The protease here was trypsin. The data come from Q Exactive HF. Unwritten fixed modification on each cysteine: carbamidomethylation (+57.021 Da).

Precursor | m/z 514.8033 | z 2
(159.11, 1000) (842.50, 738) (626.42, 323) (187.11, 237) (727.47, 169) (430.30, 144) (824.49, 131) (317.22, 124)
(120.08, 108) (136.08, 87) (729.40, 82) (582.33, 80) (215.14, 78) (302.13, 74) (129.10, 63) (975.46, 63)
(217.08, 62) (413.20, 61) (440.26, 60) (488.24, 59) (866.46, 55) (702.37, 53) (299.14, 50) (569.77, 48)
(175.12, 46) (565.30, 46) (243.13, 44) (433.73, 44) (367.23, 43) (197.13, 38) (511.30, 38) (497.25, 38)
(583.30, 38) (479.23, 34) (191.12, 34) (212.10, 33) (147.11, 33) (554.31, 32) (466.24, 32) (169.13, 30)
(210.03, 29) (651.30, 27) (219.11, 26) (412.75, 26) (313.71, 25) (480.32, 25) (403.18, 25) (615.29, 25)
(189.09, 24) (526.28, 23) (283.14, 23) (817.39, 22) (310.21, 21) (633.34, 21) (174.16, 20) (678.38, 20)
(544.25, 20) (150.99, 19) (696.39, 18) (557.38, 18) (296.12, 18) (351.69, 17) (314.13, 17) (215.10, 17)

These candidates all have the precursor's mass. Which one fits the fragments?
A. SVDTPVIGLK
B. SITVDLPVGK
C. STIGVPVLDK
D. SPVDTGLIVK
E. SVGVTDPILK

A fits best. b and y ions matched to peaks: 10 for A, 1 for B, 2 for C, 1 for D and 3 for E.

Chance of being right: 99%
Peak annotations: y1 +K at 147.11, y3 +GL at 317.22, y4 +I at 430.30, y6 +PV at 626.42, y6++ at 313.71, y7 +T at 727.47, y8 +D at 842.50, b2 +SV at 187.11, b3 +D at 302.13, b4 +T at 403.18, y1-H2O at 129.10, y8-H2O at 824.49, y8-H2O++ at 412.75, a2 at 159.11, internal-PV-CO at 169.13, internal-DT-CO at 189.09, internal-PV at 197.13, internal-VD at 215.10, internal-DT at 217.08, internal-DTP-H2O at 296.12, internal-PVI at 310.21, internal-DTP at 314.13, internal-PVIG at 367.23, internal-VDTP at 413.20, internal-PVIGL at 480.32
Probable second peptide in the scan: LEYYGTDHVQYR (3+, m/z 515.24): y1 at 175.12, b2 at 243.13, y3 at 466.24, y4 at 565.30, y5 at 702.37, y6 at 817.39, y8 at 975.46